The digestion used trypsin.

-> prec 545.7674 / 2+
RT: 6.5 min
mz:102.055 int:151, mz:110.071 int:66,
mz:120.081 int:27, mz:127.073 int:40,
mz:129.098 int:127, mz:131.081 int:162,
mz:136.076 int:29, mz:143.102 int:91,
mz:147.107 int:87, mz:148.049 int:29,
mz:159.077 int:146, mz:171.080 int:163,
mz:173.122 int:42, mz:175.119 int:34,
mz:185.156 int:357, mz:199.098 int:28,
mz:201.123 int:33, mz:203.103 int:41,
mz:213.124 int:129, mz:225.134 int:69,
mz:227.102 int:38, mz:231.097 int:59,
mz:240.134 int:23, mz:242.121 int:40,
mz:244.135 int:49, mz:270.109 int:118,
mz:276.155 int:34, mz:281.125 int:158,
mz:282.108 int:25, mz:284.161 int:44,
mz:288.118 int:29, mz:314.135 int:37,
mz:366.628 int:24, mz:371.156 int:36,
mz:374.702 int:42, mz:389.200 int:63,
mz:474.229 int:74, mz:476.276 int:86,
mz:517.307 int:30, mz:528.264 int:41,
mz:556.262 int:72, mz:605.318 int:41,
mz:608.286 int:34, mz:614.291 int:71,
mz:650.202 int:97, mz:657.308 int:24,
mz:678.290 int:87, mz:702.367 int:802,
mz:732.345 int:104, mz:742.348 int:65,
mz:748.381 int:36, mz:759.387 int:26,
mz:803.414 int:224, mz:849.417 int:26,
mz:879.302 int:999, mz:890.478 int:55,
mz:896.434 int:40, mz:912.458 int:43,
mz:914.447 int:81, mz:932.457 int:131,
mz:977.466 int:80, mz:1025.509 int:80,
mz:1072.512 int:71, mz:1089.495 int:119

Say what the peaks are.
702.367 y6, 803.414 y7, 131.081 a2, 102.055 Imm-E, 159.077 b2, 932.457 y8, 270.109 b3-H2O, 476.276 y4, 914.447 y8-H2O, 556.262 int(PESLE), 605.318 y5, 314.135 int(PES), 371.156 b4-H2O, 276.155 y2, 288.118 b3

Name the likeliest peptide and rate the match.
GTETPESLEK
Assignment confidence: very strong
Could also be: none close

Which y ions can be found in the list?
y2, y4, y5, y6, y7 and y8.